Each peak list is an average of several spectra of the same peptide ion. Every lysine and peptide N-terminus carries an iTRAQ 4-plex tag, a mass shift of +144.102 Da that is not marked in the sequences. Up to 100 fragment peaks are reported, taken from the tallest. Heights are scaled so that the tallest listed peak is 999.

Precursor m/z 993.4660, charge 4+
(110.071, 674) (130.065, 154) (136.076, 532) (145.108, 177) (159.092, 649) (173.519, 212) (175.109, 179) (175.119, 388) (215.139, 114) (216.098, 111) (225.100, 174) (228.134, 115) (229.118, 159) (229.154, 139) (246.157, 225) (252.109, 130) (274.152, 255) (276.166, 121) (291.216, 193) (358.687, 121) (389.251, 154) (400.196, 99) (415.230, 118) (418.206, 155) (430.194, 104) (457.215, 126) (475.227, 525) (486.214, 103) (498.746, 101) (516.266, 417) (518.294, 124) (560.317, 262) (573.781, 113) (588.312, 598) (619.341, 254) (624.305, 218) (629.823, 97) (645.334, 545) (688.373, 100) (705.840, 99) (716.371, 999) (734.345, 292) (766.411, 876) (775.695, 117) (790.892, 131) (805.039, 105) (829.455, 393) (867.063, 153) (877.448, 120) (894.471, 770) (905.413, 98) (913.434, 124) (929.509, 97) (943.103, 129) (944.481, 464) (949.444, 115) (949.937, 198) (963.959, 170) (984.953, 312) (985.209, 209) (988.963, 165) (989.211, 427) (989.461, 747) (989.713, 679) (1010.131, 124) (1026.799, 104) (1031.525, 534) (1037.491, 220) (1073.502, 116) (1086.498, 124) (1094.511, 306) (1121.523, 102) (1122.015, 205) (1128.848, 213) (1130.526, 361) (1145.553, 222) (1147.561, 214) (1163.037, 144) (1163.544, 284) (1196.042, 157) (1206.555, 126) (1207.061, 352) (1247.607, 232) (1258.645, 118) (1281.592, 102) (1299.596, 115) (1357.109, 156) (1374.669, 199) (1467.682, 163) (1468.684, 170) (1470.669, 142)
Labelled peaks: y1 = 175.119, y2 = 276.166, y3 = 389.251, y4 = 518.294, y5 = 619.341, y6 = 766.411, y7 = 894.471, y8 2+ = 516.266, y9 2+ = 573.781, y10 = 1247.607, y10 2+ = 624.305, y11 2+ = 705.840, y12 = 1467.682, y12 2+ = 734.345, y13 2+ = 790.892, y15 2+ = 913.434, y16 2+ = 963.959, y17 2+ = 1037.491, y18 2+ = 1094.511, y19 2+ = 1163.037, y19 3+ = 775.695, y20 2+ = 1206.555, y21 2+ = 1299.596, y22 2+ = 1357.109, b1 = 274.152, b3 = 418.206, b4 = 475.227, b5 = 588.312, b6 = 645.334, b7 = 716.371, b8 = 829.455, b9 = 944.481, b10 = 1031.525, b11 = 1145.553, b12 = 1258.645, b17 2+ = 949.444, b19 2+ = 1073.502, b20 2+ = 1130.526, b21 2+ = 1196.042, b26 2+ = 1470.669, y7-NH3 = 877.448, b3-H2O = 400.196, b4-H2O = 457.215, b20-H2O 2+ = 1121.523, b20-NH3 2+ = 1122.015, a1 = 246.157, a5 = 560.317, a7 = 688.373, precursor-H2O 4+ = 988.963, precursor-NH3 4+ = 989.211, LT internal = 215.139, TN internal = 216.098, SH internal = 225.100, NL internal = 228.134, ID internal = 229.118, HN internal = 252.109, IDSN internal = 430.194, SHNF internal = 486.214, Imm-H = 110.071, Imm-Y = 136.076, Imm-W = 159.092, cleaved tag = 145.108, b17 2+ M+1 = 949.937, precursor-NH3 4+ M+1 = 989.461, precursor-NH3 4+ M+2 = 989.713, y19 2+ M+1 = 1163.544, y20 2+ M+1 = 1207.061, y12 M+1 = 1468.684
Sequence: EGSGIGAIDSNLDWSHNFTNMLGYTDHQFTELTR
Match confidence: 0.99
Chemical formula: C170[13C]3H256N47[15N]O58S
Order not shown by the fragments: G2-S3

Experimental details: The sample comes from Plasmodium falciparum. MS2 fragmentation method: HCD.